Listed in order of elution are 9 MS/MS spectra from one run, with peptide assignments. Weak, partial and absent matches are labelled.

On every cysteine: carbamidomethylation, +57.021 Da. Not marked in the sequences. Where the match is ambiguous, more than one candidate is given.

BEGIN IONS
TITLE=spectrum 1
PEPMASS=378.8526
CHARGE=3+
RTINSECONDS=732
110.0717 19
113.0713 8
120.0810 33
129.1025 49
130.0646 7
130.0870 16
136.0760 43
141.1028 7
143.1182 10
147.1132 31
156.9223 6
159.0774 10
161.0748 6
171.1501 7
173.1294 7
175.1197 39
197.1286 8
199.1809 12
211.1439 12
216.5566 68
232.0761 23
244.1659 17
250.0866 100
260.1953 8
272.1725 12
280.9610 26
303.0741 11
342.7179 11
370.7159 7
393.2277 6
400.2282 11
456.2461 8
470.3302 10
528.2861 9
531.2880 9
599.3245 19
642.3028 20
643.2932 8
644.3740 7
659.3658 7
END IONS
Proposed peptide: unidentified
Observed mass: 1133.536 Da

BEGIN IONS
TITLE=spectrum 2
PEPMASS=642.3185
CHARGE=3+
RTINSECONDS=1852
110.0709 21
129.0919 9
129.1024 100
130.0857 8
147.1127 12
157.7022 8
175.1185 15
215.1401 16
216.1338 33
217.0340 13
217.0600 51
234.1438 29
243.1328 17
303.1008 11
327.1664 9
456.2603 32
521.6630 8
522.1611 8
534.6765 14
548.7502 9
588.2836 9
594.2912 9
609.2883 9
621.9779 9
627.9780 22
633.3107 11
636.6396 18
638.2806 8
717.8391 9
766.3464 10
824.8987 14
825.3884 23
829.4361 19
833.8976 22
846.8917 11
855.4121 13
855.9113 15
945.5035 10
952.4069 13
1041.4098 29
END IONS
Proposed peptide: no peptide assigned
Observed mass: 1923.934 Da

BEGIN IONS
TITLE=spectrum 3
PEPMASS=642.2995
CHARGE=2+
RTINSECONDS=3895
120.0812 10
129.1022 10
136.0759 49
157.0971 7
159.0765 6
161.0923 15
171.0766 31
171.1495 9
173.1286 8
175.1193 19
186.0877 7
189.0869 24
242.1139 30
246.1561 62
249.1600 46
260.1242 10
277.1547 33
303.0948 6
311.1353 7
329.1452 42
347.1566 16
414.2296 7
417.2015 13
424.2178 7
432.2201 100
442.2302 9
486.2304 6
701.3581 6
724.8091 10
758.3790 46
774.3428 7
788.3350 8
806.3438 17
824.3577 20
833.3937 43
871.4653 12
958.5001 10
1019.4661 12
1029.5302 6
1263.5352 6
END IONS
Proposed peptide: not identified
Observed mass: 1282.584 Da

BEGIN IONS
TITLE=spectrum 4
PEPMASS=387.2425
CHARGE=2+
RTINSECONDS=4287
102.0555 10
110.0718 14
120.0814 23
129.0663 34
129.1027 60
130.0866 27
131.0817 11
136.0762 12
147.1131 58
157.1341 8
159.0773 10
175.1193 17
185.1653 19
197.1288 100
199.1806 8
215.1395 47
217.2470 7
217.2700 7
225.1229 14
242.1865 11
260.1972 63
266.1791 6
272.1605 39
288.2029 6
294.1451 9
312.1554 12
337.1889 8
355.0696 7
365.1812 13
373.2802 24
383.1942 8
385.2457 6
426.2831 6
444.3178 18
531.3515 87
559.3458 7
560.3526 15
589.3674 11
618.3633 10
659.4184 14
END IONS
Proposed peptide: EISAILK
Match probability: 95%
Alternatives: none
Modified residues: none
Error: +1.3 ppm
Observed mass: 772.470 Da
Ions assigned: 102.0555 = a1, 129.1027 = y1-H2O, 130.0866 = y1-NH3, 131.0817 = int. SA-CO, 147.1131 = y1, 159.0773 = int. SA, 215.1395 = a2, 225.1229 = b2-H2O, 242.1865 = y2-H2O, 260.1972 = y2, 266.1791 = y5++, 272.1605 = int. ISA, 312.1554 = b3-H2O, 373.2802 = y3, 383.1942 = b4-H2O, 385.2457 = int. ISAI, 444.3178 = y4, 531.3515 = y5

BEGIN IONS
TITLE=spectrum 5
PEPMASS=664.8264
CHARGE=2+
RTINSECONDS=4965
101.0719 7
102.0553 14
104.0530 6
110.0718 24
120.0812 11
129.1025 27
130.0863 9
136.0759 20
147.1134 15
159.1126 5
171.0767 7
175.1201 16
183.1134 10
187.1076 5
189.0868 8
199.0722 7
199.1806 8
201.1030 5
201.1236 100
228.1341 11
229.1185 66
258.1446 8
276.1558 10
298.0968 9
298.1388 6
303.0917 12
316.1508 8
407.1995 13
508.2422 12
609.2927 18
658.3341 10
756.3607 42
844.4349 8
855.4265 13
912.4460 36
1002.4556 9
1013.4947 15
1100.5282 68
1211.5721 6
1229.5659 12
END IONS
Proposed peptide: none found
Observed mass: 1327.638 Da

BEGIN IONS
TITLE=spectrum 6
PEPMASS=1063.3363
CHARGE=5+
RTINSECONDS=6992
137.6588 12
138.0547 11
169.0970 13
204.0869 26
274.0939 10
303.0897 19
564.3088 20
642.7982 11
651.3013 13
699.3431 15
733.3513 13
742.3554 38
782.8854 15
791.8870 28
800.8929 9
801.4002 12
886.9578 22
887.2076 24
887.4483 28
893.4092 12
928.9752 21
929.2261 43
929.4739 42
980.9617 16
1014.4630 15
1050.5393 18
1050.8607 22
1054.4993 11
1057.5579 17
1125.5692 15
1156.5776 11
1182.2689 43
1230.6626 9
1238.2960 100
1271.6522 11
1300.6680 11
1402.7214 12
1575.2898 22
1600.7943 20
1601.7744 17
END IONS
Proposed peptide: no confident match
Observed mass: 5311.645 Da

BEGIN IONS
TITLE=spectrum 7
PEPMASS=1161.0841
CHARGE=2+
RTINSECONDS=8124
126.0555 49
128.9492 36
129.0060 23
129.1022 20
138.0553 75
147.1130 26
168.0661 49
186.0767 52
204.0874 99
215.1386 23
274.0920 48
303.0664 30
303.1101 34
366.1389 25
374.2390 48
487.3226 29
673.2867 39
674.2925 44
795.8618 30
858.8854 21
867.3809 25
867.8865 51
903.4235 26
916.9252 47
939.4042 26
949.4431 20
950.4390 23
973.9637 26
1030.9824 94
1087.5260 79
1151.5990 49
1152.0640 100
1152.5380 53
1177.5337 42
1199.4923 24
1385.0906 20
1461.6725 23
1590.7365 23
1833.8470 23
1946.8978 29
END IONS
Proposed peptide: unassigned
Observed mass: 2320.154 Da

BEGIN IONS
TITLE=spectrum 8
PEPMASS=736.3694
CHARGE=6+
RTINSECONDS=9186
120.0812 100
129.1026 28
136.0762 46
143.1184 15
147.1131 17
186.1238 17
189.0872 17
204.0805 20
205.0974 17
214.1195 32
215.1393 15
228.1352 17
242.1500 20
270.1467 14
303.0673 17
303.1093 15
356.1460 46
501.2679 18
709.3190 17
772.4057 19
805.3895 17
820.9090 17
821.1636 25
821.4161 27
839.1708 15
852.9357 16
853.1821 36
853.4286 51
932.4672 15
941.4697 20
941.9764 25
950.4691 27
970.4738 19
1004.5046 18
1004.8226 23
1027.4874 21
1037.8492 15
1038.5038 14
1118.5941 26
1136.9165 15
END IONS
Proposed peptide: unknown
Observed mass: 4412.173 Da

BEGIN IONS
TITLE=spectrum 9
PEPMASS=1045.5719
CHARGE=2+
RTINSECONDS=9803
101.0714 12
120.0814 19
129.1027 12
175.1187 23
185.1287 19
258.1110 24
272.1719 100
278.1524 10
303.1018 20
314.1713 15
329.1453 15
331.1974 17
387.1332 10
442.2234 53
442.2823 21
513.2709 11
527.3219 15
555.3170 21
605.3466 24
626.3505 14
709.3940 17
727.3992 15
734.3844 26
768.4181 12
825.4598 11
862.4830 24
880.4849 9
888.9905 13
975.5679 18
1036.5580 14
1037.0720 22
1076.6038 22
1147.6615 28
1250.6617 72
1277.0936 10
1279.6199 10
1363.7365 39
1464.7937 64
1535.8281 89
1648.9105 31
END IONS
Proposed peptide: not identified
Observed mass: 2089.129 Da

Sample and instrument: Organism(s): Homo sapiens. The sample: material: brain tissue; clinical group: idiopathic Parkinson's disease. Digested with trypsin. Setup: Q Exactive HF, HCD.